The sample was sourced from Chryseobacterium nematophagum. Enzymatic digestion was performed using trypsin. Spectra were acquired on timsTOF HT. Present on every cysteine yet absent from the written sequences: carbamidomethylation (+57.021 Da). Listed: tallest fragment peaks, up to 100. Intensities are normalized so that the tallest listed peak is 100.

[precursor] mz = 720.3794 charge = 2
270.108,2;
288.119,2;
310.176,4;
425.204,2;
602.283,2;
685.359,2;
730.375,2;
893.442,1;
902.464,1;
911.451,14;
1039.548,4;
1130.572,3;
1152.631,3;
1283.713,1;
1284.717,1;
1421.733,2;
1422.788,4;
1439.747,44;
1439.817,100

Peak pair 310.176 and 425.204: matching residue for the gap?
The gap comes to 115.028. The residue that fits is aspartate (D), residue mass 115.027.

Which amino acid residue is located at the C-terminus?
K, lysine.

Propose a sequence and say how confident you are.
ASEIKPEFIDYK
Certainty: firm

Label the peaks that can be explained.
y2 = 310.176, y3 = 425.204, y5 = 685.359, y7 = 911.451, y8 = 1039.548, y9 = 1152.631, b3 = 288.119, b8 = 902.464, b10 = 1130.572, y7-H2O = 893.442, b3-H2O = 270.108, precursor = 1439.747

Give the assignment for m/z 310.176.
It is y2 at m/z 310.176: the last 2 residues (YK), charge 1+.